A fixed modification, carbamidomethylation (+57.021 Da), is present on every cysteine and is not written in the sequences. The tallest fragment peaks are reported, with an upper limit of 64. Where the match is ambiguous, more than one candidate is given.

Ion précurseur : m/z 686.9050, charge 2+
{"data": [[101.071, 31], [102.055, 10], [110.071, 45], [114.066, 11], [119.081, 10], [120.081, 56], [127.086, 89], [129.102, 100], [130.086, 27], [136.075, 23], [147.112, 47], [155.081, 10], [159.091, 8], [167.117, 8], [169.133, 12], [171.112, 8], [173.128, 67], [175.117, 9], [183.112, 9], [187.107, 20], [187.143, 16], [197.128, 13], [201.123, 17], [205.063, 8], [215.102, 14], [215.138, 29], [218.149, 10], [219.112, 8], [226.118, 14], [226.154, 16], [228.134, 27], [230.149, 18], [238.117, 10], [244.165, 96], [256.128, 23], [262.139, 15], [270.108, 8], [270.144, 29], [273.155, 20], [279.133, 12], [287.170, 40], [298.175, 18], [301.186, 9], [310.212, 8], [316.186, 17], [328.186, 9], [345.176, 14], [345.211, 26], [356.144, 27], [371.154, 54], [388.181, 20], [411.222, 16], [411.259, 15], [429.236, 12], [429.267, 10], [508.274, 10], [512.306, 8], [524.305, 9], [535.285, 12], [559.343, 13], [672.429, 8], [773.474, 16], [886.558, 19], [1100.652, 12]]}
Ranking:
- (carb)-TKDVLTITLTPK (uncertain)
- TK(carb)DVLTITLTPK (outside chance)
Observed mass: 1371.795 Da
Peaks accounted for under the best match:
129.102 → y1-H2O
130.086 → y1-NH3
147.112 → y1
226.154 → y2-H2O
244.165 → y2
256.128 → b2-NH3
273.155 → b2
298.175 → int. TIT-H2O
316.186 → int. TIT
328.186 → y3-NH3
345.211 → y3
371.154 → b3-NH3
388.181 → b3
429.236 → int. DVLT
429.267 → int. LTIT
559.343 → y5
672.429 → y6
773.474 → y7
886.558 → y8
1100.652 → y10

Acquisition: Species sampled: Rattus norvegicus. The sample: method: nanoLC-MS/MS, data-dependent acquisition, label-free. Proteins were cut into peptides with trypsin.